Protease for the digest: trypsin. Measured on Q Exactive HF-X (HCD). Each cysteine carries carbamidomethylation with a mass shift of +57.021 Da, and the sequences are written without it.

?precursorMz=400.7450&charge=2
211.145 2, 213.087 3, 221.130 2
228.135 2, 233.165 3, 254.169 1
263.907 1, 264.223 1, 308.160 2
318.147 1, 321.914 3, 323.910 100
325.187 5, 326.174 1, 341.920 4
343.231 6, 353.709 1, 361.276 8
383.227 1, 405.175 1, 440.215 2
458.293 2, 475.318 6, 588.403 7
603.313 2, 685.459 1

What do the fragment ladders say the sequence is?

The neutral mass calculated from the precursor m/z 400.7450 and charge 2+ is 799.475 Da.

y ladder (C-terminus first), start = water + proton (19.018):
y ion 264.223: +245.205 = a stretch that the mass alone does not identify
y ion 361.276: +97.053 = P
y ion 475.318: +114.042 = N
y ion 588.403: +113.085 = L/I
y ion 685.459: +97.056 = P
From the end of the y ladder to the whole peptide (MH+): 115.02 = D

The b ions, taken from the N-terminus, build up from a proton (1.007):
b2 213.087: +212.080 = maybe D + P; order not shown
b3 326.174: +113.087 = L/I
b4 440.215: +114.041 = N
Remainder from the last b ion to MH+ minus water: 342.26 = a stretch that the mass alone does not identify

These steps get as far as DPLNP[245.205], leaving the gaps open. I and L are not distinguished.

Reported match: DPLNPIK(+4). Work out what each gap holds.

IK(+4) accounts for the 245.205 gap (calc. 245.204).
Total: 799.474 Da calculated, 799.475 Da from the precursor.

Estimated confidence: confident
Peak annotations: 213.087 (b2), 264.223 (y2), 308.160 (b3-H2O), 325.187 (int. PLN), 326.174 (b3), 343.231 (y6(2+)), 361.276 (y3), 440.215 (b4), 458.293 (y4-NH3), 475.318 (y4), 588.403 (y5), 685.459 (y6)